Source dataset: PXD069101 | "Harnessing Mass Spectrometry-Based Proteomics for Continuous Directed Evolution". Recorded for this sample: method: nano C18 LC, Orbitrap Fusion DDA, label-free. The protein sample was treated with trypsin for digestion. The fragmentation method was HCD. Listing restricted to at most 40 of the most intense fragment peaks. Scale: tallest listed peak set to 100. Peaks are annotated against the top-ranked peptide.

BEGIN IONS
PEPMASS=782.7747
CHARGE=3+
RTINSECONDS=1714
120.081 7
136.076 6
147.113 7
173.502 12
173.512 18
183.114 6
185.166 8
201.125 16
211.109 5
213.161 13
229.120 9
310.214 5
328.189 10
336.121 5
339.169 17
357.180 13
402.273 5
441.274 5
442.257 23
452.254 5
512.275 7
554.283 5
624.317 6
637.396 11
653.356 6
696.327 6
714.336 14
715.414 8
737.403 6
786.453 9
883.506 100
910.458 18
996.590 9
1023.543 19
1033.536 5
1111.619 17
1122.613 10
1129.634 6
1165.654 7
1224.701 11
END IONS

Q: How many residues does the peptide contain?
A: Number of residues: 22.

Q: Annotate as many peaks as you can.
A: 147.113 [y(1) +K], 402.273 [y(4) +AAI], 715.414 [y(7) +NAQ], 786.453 [y(8) +A], 883.506 [y(9) +P], 442.257 [y(9)²⁺], 996.590 [y(10) +L], 1111.619 [y(11) +D], 1224.701 [y(12) +L], 229.120 [b(2) +EV], 357.180 [b(3) +Q], 714.336 [b(6) +IDE], 910.458 [b(8) +PV], 1023.543 [b(9) +L], 1122.613 [b(10) +V], 211.109 [b(2)-H2O], 339.169 [b(3)-H2O], 452.254 [b(4)-H2O], 696.327 [b(6)-H2O], 201.125 [a(2)], 185.166 [internal VL-CO], 213.161 [internal VL], 310.214 [internal PVL], 328.189 [internal VLD], 441.274 [internal LVLD], 637.396 [internal PVLVLD]

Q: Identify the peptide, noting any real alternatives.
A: EVQIDEPVLVLDLPANAQAAIK (prob. 99%)

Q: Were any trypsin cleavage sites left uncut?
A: Zero missed sites.

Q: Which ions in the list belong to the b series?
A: b2, b3, b6, b8, b9 and b10.

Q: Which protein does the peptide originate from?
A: 5-methyltetrahydropteroyltriglutamate--homocysteine methyltransferase (MET6, P05694), residues 211 to 232.